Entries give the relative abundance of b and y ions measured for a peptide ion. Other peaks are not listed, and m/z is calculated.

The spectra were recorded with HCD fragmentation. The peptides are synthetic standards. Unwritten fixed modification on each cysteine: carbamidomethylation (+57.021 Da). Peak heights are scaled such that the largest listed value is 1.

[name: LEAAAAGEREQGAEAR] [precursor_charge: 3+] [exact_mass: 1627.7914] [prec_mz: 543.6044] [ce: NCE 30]
# ProductMz	relative abundance	Ion
693.840	1.00	y(14)^2
622.803	0.29	y(12)^2
658.321	0.28	y(13)^2
243.134	0.27	b(2)
758.361	0.22	y(15)^2
587.284	0.21	y(11)^2
551.765	0.15	y(10)^2
314.171	0.10	b(3)
246.156	0.06	y(2)
175.119	0.03	y(1)
385.208	0.02	b(4)
458.733	0.02	y(8)^2
456.245	0.02	b(5)
503.257	0.02	y(5)
523.255	0.01	y(9)^2
631.316	0.01	y(6)
760.358	0.01	y(7)
527.282	0.01	b(6)

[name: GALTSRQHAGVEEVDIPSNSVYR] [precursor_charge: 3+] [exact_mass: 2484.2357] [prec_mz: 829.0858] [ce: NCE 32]
# ProductMz	relative abundance	Ion
822.410	1.00	y(7)
775.882	0.80	b(15)^2
668.834	0.51	b(13)^2
604.313	0.42	b(12)^2
1050.521	0.38	y(9)
490.257	0.35	b(10)^2
935.495	0.26	y(8)
539.791	0.17	b(11)^2
461.746	0.16	b(9)^2
426.228	0.13	b(8)^2
1407.675	0.13	y(12)
1149.590	0.12	y(10)
718.368	0.11	b(14)^2
851.448	0.10	b(8)
411.709	0.10	y(7)^2
725.358	0.09	y(6)
922.485	0.09	b(9)
832.424	0.09	b(16)^2
175.119	0.05	y(1)

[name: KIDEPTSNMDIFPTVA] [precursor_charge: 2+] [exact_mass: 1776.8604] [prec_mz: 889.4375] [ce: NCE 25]
# ProductMz	relative abundance	Ion
387.224	1.00	y(4)
1391.651	0.61	b(12)
1244.583	0.35	b(11)
534.292	0.24	y(5)
696.329	0.16	b(12)^2
622.795	0.12	b(11)^2
189.123	0.09	y(2)
1131.499	0.09	b(10)
795.379	0.09	b(14)^2
744.856	0.08	b(13)^2
844.914	0.08	b(15)^2
486.256	0.08	b(4)
566.253	0.06	b(10)^2
771.388	0.03	b(7)
1016.472	0.03	b(9)
684.356	0.03	b(6)
885.431	0.02	b(8)
290.171	0.02	y(3)
357.213	0.02	b(3)
1292.619	0.01	y(12)
242.186	0.01	b(2)
583.309	0.01	b(5)

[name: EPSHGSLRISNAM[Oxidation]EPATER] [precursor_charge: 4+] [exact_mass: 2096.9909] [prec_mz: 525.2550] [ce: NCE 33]
# ProductMz	relative abundance	Ion
573.299	1.00	y(5)
625.318	0.56	b(12)^2
589.799	0.29	b(11)^2
476.246	0.26	y(4)
287.153	0.24	y(5)^2
405.209	0.18	y(3)
702.342	0.15	y(6)
175.119	0.15	y(1)
698.836	0.15	b(13)^2
763.357	0.08	b(14)^2
304.162	0.04	y(2)
595.628	0.04	y(16)^3
847.402	0.03	b(16)^2
227.103	0.02	b(2)
811.883	0.02	b(15)^2
532.778	0.02	b(10)^2
393.535	0.02	b(11)^3

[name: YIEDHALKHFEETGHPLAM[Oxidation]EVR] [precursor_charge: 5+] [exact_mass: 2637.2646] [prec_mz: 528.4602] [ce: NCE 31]
# ProductMz	relative abundance	Ion
416.223	1.00	y(7)^2
621.302	0.45	y(5)
274.187	0.29	y(2)
831.439	0.26	y(7)
766.364	0.25	y(13)^2
692.830	0.18	y(12)^2
556.931	0.17	y(14)^3
734.387	0.17	y(6)
175.119	0.16	y(1)
628.309	0.15	y(11)^2
277.155	0.13	b(2)
637.324	0.13	y(16)^3
835.894	0.12	b(14)^2
511.245	0.11	y(13)^3
661.004	0.09	y(17)^3
550.265	0.09	y(4)
603.285	0.09	b(15)^3
557.599	0.08	b(14)^3
403.230	0.07	y(3)
788.046	0.07	y(20)^3
834.894	0.06	y(14)^2
745.032	0.06	y(19)^3
484.753	0.05	y(8)^2
599.630	0.05	y(15)^3
692.338	0.05	b(11)^2
329.645	0.04	b(5)^2
563.787	0.04	y(10)^2

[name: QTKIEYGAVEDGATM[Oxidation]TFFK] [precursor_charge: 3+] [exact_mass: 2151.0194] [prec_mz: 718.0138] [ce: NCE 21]
# ProductMz	relative abundance	Ion
1033.466	1.00	y(9)
891.457	0.99	b(8)
918.439	0.84	y(8)
790.380	0.75	y(6)
1162.509	0.73	y(10)
617.801	0.73	b(11)^2
495.766	0.66	b(9)^2
446.232	0.62	b(8)^2
560.288	0.45	b(10)^2
689.333	0.42	y(5)
990.525	0.35	b(9)
646.312	0.35	b(12)^2
147.113	0.34	y(1)
581.758	0.31	y(10)^2
294.181	0.28	y(2)
861.417	0.27	y(7)
542.297	0.27	y(4)
631.292	0.25	y(11)^2
820.420	0.25	b(7)
600.335	0.18	b(5)
929.930	0.14	b(17)^2
681.830	0.14	b(13)^2
1119.568	0.12	b(10)
763.398	0.12	b(6)
441.250	0.10	y(3)
732.354	0.10	b(14)^2
395.694	0.08	y(6)^2
230.114	0.08	b(2)